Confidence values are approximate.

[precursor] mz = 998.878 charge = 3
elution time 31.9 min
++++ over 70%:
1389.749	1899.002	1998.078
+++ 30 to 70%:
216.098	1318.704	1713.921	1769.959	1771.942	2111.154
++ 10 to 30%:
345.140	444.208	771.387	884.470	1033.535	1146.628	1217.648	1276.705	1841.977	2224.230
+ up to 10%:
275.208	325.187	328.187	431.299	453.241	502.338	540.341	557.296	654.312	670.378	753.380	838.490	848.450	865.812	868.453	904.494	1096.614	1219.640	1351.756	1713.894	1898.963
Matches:
- SQEILDVLIVGAGPGGIATAVEC[+57.0215]EIAGVKK (60%)
Observed mass: 2993.612 Da
Ions assigned: 216.098: b2 | 275.208: y2 | 345.140: b3 | 431.299: y4 | 502.338: y5 | 904.494: y8 | 1033.535: y9 | 1096.614: y23-H2O 2+ | 1146.628: y24-NH3 2+

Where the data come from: Sample details: organism: Helicobacter pylori. Proteins were proteolysed with trypsin.